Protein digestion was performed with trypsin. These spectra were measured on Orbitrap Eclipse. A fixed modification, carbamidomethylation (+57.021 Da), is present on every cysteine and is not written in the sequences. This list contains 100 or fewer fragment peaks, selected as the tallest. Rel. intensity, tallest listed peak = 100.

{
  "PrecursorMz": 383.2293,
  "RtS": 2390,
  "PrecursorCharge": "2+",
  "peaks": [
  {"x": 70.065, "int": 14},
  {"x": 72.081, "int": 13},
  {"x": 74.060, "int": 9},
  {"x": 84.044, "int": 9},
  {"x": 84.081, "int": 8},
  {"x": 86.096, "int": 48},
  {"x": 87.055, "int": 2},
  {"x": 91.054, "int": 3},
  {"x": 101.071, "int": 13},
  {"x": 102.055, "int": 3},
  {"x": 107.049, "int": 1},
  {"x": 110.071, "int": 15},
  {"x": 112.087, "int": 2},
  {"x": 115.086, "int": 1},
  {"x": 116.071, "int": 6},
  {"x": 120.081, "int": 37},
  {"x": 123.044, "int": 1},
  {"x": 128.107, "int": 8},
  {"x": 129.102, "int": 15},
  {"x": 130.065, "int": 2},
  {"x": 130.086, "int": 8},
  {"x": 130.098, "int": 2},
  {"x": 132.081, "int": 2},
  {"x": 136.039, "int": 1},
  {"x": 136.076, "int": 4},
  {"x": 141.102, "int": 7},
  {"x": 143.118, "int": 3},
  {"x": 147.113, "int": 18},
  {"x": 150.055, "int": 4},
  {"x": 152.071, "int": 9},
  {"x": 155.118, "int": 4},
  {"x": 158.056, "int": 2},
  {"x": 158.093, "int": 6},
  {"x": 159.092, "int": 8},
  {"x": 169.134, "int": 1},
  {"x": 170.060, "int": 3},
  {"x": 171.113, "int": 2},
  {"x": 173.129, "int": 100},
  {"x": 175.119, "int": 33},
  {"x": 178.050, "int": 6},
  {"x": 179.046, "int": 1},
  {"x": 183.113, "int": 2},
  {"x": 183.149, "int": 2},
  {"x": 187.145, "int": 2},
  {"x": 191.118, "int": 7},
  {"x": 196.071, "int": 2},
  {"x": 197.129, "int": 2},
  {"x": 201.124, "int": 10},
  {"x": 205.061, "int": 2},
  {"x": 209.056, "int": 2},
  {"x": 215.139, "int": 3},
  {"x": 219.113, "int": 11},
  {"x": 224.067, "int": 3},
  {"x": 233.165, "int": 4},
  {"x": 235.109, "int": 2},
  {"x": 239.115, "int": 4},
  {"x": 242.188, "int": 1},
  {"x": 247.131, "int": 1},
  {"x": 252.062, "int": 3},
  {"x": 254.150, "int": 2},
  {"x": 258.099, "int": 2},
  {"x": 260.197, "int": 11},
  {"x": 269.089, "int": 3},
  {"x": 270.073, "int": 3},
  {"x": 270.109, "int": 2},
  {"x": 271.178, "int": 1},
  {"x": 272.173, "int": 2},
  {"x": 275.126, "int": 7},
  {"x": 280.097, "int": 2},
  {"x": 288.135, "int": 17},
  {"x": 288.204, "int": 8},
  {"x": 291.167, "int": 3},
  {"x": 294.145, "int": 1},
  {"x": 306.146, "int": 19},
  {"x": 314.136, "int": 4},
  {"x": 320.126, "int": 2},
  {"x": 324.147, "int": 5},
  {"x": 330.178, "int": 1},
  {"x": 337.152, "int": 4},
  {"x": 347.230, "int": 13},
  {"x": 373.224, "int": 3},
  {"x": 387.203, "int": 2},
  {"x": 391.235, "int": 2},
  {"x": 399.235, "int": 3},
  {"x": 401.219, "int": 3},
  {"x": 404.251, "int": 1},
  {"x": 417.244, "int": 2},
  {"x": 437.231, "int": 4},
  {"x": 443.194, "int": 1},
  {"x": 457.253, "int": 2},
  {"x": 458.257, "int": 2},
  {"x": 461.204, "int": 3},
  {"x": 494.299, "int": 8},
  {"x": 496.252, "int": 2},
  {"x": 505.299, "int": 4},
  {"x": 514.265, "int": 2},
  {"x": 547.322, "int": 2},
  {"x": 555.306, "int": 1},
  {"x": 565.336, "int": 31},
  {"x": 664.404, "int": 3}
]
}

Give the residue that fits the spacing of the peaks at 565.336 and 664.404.
The observed gap, 99.068, agrees with the residue mass of valine (V), 99.068.

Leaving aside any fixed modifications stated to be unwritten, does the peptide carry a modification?
Nope.

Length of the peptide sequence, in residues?
Its length is 7 residues.

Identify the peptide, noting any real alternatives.
TVAFSIK
Estimated probability: 0.99

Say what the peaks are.
y1 = 147.113 | y2 = 260.197 | y3 = 347.230 | y4 = 494.299 | y5 = 565.336 | y6 = 664.404 | b2 = 201.124 | y1-H2O = 129.102 | y1-NH3 = 130.086 | y2-H2O = 242.188 | y5-H2O = 547.322 | b2-H2O = 183.113 | b3-H2O = 254.150 | b4-H2O = 401.219 | a1 = 74.060 | a2 = 173.129 | internal VA-CO = 143.118 | internal VA = 171.113 | internal AF-CO = 191.118 | internal AF = 219.113 | internal FS = 235.109 | internal AFS-H2O = 288.135 | internal AFS = 306.146 | Imm-V = 72.081 | Imm-K-NH3 = 84.081 | Imm-L/I = 86.096 | Imm-F = 120.081

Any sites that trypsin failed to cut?
No site was missed.